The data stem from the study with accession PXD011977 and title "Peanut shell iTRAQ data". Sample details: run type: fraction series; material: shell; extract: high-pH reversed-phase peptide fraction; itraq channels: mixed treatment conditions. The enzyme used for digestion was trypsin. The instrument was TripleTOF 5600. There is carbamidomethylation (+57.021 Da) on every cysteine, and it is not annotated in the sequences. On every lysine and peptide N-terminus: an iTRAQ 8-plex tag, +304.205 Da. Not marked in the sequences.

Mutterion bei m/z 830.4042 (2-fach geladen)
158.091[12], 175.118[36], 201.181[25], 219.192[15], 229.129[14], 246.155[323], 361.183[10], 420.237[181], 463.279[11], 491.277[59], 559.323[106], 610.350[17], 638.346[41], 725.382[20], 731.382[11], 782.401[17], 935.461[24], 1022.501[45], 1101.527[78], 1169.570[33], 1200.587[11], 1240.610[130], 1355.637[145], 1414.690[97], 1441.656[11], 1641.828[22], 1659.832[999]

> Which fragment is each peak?
* 158.091 = y1-NH3
* 175.118 = y1
* 229.129 = y2-NH3
* 246.155 = y2
* 361.183 = y3
* 420.237 = b1
* 463.279 = a2
* 491.277 = b2
* 559.323 = y5
* 610.350 = a3
* 638.346 = b3
* 725.382 = b4
* 731.382 = y7
* 782.401 = b5
* 935.461 = y9
* 1022.501 = y10
* 1101.527 = b8
* 1169.570 = y11
* 1200.587 = b9
* 1240.610 = y12
* 1414.690 = b11
* 1659.832 = p

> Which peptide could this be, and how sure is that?
DAFSGFGDVVDAR - 99%

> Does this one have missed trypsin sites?
None were missed.

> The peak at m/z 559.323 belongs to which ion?
The peak at m/z 559.323 is y5: the last 5 residues (VVDAR), charge 1+.

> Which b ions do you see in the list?
b1, b2, b3, b4, b5, b8, b9 and b11.